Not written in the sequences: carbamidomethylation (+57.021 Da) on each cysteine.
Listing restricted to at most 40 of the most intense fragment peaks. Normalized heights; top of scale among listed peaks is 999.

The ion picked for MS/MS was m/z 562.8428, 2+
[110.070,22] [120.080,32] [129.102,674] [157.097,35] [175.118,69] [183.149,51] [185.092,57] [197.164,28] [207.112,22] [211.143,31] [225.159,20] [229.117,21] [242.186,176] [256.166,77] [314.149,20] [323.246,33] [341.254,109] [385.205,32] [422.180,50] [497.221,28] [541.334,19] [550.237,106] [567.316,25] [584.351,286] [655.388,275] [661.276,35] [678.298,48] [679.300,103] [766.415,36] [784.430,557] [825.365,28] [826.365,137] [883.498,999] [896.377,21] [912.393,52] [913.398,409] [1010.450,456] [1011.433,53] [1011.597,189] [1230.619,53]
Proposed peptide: LKVEAPQALR (very high, 99%)
Calculated mass: 1123.6713 Da
Precursor error: -0.3 ppm
Share of listed intensity explained: 51%
Bond coverage: 6 of 9
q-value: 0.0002
Residues the ladder does not order: P6-L9
Ions assigned: y1 = 175.118, b2-NH3 = 225.159, VE internal = 229.117, b2 = 242.186, b3-H2O = 323.246, b3 = 341.254, b5 = 541.334, y5 = 584.351, y6 = 655.388, y7-H2O = 766.415, y7 = 784.430, y8 = 883.498, y9 = 1011.597

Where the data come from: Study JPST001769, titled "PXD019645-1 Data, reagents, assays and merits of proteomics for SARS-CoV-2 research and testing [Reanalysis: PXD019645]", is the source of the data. Proteins were subjected to digestion with trypsin. The measurements were made on Orbitrap Fusion Lumos.